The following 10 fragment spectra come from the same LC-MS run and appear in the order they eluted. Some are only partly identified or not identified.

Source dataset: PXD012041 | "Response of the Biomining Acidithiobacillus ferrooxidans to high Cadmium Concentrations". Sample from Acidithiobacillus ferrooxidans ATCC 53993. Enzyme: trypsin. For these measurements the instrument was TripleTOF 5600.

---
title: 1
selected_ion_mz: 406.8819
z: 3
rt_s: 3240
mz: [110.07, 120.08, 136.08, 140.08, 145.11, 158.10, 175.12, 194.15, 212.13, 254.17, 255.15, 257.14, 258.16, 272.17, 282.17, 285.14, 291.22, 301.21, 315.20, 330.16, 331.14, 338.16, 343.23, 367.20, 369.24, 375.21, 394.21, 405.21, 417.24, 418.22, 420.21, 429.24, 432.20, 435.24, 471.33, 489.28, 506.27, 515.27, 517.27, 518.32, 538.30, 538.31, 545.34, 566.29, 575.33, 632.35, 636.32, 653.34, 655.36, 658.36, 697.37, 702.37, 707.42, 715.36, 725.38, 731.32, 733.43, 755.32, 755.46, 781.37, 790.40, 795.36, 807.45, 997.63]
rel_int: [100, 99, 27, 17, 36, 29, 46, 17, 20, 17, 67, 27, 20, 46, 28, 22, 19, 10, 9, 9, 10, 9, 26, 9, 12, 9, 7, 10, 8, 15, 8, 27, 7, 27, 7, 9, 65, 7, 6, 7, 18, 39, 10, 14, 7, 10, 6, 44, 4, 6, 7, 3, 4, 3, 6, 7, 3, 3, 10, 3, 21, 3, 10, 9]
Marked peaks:
- 175.12: y1
- 272.17: y2
- 435.24: y3
- 506.27: y4
- 653.34: y5
- 790.40: y6
- 282.17: b1
- 429.24: b2
- 566.29: b3
- 158.10: y1-NH3
- 255.15: y2-NH3
- 636.32: y5-NH3
- 254.17: a1
- 538.30: a3
- 432.20: internal-FHF
- 110.07: imm H
- 120.08: imm F
- 136.08: imm Y
- 145.11: cleaved tag
Candidate: [iTRAQ4plex]-HFHFAYPR, 99%
Bonds covered: 7 of 7 | Precursor neutral mass: 1217.624 Da

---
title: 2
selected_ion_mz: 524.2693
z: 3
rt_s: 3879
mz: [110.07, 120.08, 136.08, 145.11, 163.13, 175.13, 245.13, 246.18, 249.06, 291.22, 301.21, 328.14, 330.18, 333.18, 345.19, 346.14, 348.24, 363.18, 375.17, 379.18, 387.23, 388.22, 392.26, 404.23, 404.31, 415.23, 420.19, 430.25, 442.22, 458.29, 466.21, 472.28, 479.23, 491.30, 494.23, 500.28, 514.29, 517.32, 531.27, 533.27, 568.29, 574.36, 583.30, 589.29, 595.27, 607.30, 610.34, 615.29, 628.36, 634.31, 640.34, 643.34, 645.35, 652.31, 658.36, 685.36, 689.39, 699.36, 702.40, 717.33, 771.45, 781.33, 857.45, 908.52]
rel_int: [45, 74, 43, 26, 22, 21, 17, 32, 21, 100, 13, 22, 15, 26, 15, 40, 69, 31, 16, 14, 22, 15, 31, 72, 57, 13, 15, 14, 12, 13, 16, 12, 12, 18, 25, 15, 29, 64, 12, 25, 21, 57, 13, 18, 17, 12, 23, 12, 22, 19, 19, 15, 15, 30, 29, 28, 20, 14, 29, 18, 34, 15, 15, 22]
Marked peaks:
- 291.22: y1
- 363.18: b2
- 494.23: b3
- 595.27: b4
- 781.33: b6
- 387.23: y6-NH3^2
- 531.27: b4-CH4SO
- 145.11: cleaved tag
Candidate: [iTRAQ4plex]-AM[Oxidation]MTGETDGLIK[iTRAQ4plex], 85%
Bonds covered: 5 of 11 | Precursor neutral mass: 1569.786 Da

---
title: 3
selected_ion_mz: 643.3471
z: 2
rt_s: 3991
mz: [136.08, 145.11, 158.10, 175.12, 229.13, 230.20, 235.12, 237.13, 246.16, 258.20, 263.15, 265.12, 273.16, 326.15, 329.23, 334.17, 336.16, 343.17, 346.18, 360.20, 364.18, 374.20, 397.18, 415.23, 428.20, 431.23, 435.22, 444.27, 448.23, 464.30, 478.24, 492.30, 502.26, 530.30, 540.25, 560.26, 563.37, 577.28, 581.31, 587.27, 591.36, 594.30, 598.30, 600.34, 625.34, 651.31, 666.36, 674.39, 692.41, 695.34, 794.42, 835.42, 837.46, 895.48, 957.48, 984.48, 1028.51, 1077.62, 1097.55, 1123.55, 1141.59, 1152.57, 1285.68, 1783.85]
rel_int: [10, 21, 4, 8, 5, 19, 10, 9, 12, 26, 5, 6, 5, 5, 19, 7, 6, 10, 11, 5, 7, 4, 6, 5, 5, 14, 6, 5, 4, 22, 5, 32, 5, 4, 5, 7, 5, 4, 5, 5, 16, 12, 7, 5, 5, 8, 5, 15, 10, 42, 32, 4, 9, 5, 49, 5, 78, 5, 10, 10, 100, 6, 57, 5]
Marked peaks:
- 360.20: y3
- 431.23: y4
- 594.30: y5
- 695.34: y6
- 794.42: y7
- 957.48: y8
- 1028.51: y9
- 258.20: b1
- 329.23: b2
- 492.30: b3
- 591.36: b4
- 692.41: b5
- 229.13: y2-NH3
- 343.17: y3-NH3
- 577.28: y5-NH3
- 674.39: b5-H2O
- 837.46: b6-H2O
- 230.20: a1
- 464.30: a3
- 334.17: internal-AYV
Candidate: [iTRAQ4plex]-LAYVTYANAR, 99%
Bonds covered: 7 of 9 | Precursor neutral mass: 1284.680 Da

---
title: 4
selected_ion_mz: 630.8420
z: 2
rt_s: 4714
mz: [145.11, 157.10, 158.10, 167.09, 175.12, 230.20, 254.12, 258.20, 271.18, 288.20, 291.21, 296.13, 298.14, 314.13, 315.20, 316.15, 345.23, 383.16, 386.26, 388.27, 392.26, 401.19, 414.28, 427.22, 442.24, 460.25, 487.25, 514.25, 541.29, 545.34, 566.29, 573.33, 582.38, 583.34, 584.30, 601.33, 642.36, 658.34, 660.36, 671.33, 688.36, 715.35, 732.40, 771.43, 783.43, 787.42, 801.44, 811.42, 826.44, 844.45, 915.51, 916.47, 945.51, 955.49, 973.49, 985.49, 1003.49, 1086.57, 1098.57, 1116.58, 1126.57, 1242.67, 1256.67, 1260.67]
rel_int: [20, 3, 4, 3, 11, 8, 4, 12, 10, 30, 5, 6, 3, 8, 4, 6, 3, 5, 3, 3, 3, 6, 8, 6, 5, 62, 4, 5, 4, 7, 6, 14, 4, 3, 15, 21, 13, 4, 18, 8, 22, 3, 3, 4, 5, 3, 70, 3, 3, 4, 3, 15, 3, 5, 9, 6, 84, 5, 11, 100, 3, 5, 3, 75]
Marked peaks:
- 175.12: y1
- 288.20: y2
- 601.33: y5
- 688.36: y6
- 801.44: y7
- 916.47: y8
- 1003.49: y9
- 258.20: b1
- 345.23: b2
- 460.25: b3
- 573.33: b4
- 660.36: b5
- 844.45: b7
- 973.49: b8
- 1086.57: b9
- 271.18: y2-NH3
- 487.25: y4-NH3
- 584.30: y5-NH3
- 671.33: y6-NH3
- 783.43: y7-H2O
- 985.49: y9-H2O
- 442.24: b3-H2O
- 642.36: b5-H2O
- 826.44: b7-H2O
- 955.49: b8-H2O
- 230.20: a1
- 545.34: a4
- 314.13: internal-PSE
Candidate: [iTRAQ4plex]-LSDLSPSELR, 99%
Bonds covered: 8 of 9 | Precursor neutral mass: 1259.669 Da

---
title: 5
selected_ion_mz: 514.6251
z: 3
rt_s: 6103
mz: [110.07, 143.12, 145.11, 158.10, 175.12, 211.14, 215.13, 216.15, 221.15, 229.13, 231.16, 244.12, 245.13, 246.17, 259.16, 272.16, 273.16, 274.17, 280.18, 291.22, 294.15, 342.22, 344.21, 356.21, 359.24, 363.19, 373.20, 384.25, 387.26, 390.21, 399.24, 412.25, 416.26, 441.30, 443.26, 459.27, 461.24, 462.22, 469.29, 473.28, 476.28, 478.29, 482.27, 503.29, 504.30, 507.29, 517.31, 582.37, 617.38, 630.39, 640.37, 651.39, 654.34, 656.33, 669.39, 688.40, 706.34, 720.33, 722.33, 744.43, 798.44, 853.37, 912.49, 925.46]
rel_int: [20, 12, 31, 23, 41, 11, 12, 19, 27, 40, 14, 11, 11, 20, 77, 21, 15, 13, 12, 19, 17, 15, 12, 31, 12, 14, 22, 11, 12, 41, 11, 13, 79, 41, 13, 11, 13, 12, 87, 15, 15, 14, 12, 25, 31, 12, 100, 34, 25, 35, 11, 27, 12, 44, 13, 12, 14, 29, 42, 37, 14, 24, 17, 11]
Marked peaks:
- 359.24: y3
- 416.26: y4
- 517.31: y5
- 630.39: y6
- 744.43: y7
- 259.16: b1
- 356.21: b2
- 469.29: b3
- 582.37: b4
- 798.44: b6
- 912.49: b7
- 229.13: y2-NH3
- 342.22: y3-NH3
- 399.24: y4-NH3
- 651.39: b5-H2O
- 441.30: a3
- 654.34: internal-PILSEN
Candidate: [iTRAQ4plex]-NPILSENLTGLAR, 99%
Bonds covered: 9 of 12 | Precursor neutral mass: 1540.853 Da

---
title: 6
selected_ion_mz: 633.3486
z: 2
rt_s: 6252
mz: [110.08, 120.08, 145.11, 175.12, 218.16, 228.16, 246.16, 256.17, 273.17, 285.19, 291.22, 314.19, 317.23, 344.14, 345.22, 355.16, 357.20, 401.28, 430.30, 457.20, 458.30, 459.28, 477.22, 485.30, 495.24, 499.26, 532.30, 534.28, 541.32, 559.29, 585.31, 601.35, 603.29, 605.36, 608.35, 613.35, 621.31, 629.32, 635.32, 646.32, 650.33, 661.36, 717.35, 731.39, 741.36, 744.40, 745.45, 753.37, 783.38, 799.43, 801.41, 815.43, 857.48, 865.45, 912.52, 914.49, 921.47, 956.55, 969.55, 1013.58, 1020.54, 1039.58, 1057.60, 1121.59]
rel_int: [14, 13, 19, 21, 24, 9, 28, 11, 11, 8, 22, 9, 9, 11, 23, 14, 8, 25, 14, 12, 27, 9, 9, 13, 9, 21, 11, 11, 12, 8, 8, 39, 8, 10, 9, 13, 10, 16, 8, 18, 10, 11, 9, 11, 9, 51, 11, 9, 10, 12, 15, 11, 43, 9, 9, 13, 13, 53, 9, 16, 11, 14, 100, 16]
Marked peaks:
- 175.12: y1
- 401.28: y3
- 661.36: y5
- 921.47: y7
- 1020.54: y8
- 345.22: b2
- 458.30: b3
- 744.40: y6-CH4SO
- 857.48: y7-CH4SO
- 956.55: y8-CH4SO
- 218.16: a1
- 317.23: a2
- 430.30: a3
- 601.35: precursor-CH4SO^2
Candidate: [iTRAQ4plex]-TVLM[Oxidation]MELIR, 75%; alternatively [iTRAQ4plex]-TVLMM[Oxidation]ELIR, 10%
Precursor neutral mass: 1264.683 Da

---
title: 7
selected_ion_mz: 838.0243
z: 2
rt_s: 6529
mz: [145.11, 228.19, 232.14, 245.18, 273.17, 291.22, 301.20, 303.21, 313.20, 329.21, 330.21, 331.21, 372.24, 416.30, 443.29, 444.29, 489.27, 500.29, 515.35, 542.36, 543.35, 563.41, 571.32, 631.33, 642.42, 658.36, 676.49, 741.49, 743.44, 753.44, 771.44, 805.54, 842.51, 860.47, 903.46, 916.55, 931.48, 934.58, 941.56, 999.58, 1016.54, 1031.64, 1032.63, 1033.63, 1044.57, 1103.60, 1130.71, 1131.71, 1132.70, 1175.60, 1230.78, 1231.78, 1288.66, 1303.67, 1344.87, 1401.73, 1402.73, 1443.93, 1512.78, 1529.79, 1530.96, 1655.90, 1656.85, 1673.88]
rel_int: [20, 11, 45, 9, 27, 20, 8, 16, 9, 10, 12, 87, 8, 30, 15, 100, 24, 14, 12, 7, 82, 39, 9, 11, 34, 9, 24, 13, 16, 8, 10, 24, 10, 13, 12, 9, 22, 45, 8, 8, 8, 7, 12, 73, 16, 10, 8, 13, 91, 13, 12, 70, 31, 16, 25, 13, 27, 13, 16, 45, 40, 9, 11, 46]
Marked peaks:
- 291.22: y1
- 563.41: y2
- 676.49: y3
- 805.54: y4
- 934.58: y5
- 1033.63: y6
- 1132.70: y7
- 1231.78: y8
- 1344.87: y9
- 1443.93: y10
- 232.14: b1
- 331.21: b2
- 444.29: b3
- 543.35: b4
- 642.42: b5
- 741.49: b6
- 999.58: b8
- 916.55: y5-H2O
- 313.20: b2-H2O
- 303.21: a2
- 416.30: a3
Candidate: [iTRAQ4plex]-SVIVVVEELK[iTRAQ4plex]K[iTRAQ4plex], 99%
Bonds covered: 10 of 10 | Precursor neutral mass: 1674.034 Da

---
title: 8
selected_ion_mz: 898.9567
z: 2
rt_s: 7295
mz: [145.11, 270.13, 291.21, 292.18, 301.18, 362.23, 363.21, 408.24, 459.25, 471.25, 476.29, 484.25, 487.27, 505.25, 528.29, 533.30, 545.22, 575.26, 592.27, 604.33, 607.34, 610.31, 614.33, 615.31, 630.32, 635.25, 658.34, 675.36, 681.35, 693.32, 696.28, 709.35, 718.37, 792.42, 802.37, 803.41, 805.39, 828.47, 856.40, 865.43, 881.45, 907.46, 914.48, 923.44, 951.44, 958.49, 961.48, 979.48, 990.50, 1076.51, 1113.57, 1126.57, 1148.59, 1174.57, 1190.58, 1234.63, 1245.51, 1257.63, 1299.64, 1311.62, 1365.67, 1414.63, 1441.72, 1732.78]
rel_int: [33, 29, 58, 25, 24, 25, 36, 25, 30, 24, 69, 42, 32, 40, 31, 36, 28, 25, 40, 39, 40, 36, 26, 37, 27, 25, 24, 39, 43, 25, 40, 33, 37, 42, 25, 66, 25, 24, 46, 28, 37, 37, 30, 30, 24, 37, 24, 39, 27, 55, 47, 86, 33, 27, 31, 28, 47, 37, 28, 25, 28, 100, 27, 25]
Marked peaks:
- 1190.58: y11
- 292.18: b1
- 363.21: b2
- 476.29: b3
- 607.34: b4
- 961.48: y9-NH3
- 709.35: y13-NH3^2
- 1076.51: b9-H2O
Candidate: [iTRAQ4plex]-FALMPDGAM[Oxidation]LINTSR, 90%
Bonds covered: 4 of 14 | Precursor neutral mass: 1795.899 Da

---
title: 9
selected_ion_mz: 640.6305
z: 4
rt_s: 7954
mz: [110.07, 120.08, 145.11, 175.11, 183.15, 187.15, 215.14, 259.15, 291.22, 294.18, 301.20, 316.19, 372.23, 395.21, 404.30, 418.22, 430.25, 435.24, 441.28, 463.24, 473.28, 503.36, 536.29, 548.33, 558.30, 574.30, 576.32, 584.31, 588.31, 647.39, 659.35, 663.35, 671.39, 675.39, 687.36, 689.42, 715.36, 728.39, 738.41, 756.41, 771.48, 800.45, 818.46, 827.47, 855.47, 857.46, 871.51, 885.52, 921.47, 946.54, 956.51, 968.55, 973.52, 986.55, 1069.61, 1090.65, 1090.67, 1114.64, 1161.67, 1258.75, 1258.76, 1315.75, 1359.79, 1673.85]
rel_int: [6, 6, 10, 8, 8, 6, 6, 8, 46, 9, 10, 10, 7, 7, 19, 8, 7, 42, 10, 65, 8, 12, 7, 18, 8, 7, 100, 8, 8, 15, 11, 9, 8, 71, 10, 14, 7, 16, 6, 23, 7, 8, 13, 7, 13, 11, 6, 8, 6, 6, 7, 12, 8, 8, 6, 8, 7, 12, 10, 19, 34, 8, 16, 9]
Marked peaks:
- 291.22: y1
- 404.30: y2
- 503.36: y3
- 689.42: y5
- 818.46: y6
- 1090.67: y7
- 1258.76: y9
- 1359.79: y10
- 259.15: b1
- 463.24: b3
- 576.32: b4
- 675.39: b5
- 885.52: b7
- 871.51: b14^2
- 800.45: y6-H2O
- 671.39: y10-H2O^2
- 558.30: b4-H2O
- 968.55: b8-H2O
- 1069.61: b9-H2O
- 435.24: a3
- 548.33: a4
- 647.39: a5
- 215.14: internal-LT
- 316.19: internal-LTT
- 473.28: internal-AK[iTRAQ4plex]E
- 120.08: imm F
Candidate: [iTRAQ4plex]-NGFLVPLTTLTPAK[iTRAQ4plex]EGEVIK[iTRAQ4plex], 99%
Bonds covered: 13 of 19 | Precursor neutral mass: 2558.493 Da

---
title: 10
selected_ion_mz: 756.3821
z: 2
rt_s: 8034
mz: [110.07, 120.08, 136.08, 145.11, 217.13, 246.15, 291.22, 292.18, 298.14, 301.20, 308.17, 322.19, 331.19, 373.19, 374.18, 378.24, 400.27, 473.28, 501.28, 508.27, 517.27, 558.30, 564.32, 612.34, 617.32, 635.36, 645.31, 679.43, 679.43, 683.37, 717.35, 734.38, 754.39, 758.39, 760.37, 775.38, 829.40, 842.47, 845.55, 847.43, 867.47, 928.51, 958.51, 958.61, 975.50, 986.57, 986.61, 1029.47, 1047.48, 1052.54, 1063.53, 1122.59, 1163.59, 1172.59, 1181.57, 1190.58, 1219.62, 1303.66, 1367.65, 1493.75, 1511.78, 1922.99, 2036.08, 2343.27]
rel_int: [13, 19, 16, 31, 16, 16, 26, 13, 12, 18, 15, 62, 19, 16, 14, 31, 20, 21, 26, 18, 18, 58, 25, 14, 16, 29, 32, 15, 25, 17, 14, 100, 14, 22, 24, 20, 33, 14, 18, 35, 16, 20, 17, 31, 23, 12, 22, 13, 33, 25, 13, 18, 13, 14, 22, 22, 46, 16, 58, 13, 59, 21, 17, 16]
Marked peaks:
- 322.19: y2
- 754.39: y6
- 867.47: y7
- 1052.54: y9
- 1181.57: y10
- 331.19: b1
- 645.31: b4
- 758.39: b5
- 928.51: b7
- 1190.58: b9
- 1163.59: y10-H2O
- 1172.59: b9-H2O
- 1511.78: precursor
- 120.08: imm F
Candidate: [iTRAQ4plex]-WEGQLAVFDFR, 99%
Bonds covered: 6 of 10 | Precursor neutral mass: 1510.750 Da